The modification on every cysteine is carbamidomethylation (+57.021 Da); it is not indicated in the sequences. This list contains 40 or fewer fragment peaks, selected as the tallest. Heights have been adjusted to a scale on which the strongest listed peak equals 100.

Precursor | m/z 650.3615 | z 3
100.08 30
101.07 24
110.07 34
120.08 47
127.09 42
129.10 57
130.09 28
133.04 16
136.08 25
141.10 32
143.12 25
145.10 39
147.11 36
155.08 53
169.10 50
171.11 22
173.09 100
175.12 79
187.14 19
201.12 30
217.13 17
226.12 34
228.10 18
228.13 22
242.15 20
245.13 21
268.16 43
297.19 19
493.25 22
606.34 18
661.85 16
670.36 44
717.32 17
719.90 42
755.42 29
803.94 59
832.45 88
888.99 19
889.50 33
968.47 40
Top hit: ATLGPAVQLLPWQRQDR (secure)
PTMs: none | Share of listed intensity explained: 68% | Backbone bonds with an ion: 9 of 16 | Neutral mass: 1948.063 Da
Fragment annotation: {"173.09": "b2", "832.45": "y14^2", "175.12": "y1", "803.94": "y13^2", "155.08": "b2-H2O", "169.10": "int. PA", "670.36": "y10^2", "268.16": "b3-H2O", "719.90": "y11^2", "968.47": "y7-NH3", "145.10": "a2", "226.12": "int. GPA", "889.50": "y15^2 13C", "141.10": "int. PA-CO", "755.42": "y12^2", "143.12": "int. LG-CO", "101.07": "Imm-Q", "171.11": "int. LG", "493.25": "y7^2", "228.13": "int. VQ", "242.15": "int. QL", "888.99": "y15^2", "606.34": "y9^2", "661.85": "y10-NH3^2"}

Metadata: The sample under study is from Equus caballus. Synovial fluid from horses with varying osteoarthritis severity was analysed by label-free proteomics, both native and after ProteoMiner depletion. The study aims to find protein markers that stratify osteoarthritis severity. Sample details: material: synovial fluid; extract: ProteoMiner depleted. Protein cleavage by trypsin. Spectrometer: Q Exactive.